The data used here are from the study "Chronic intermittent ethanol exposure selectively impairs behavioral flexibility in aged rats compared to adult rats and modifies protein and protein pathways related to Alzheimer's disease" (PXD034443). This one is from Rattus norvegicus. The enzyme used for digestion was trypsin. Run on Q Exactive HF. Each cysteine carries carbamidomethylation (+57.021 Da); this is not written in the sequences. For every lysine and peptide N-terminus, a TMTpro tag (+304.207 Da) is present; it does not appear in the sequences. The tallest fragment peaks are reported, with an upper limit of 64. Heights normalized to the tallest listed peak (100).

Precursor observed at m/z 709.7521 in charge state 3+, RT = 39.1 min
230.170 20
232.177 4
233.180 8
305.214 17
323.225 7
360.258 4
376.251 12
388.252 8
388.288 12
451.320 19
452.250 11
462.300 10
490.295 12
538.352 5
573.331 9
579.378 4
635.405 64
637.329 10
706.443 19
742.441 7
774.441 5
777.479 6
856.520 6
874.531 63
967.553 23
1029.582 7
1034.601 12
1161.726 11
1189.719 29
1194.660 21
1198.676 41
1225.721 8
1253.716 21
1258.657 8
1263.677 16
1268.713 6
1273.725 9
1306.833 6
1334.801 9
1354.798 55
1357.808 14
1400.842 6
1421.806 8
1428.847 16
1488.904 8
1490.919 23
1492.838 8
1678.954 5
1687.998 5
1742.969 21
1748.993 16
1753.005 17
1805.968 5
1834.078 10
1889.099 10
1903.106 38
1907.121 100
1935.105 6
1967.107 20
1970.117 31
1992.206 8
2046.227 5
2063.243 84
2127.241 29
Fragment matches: whole tag = 305.214; b1 = 376.251; y1 = 451.320; a2 = 462.300; b2 = 490.295; y2 = 538.352; b3-64 = 573.331; y3 = 635.405; b3 = 637.329; y4 = 706.443; y5 = 777.479; y6-18 = 856.520; y6 = 874.531; b6-64 = 1189.719; a6 = 1225.721; b6 = 1253.716; y7 = 1306.833; b8-64 = 1357.808; b8 = 1421.806; b9-64 = 1428.847; y9 = 1490.919; b9 = 1492.838; y11-64 = 1687.998; parent = 2127.241
Leading candidate: ANM[+15.9949]PSKPAAPSK
Estimated confidence: 0.99
Formula: C75[13C]21H162N18[15N]6O26S
Precursor error: +0.2 ppm
Matched intensity: 37%
Bond coverage: 10 of 11
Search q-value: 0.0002
Protein match: Cytoskeleton-associated protein 5 (Ckap5, A0A8I6ALB1)
Species: Rattus norvegicus
Order taken from the database: P4-S5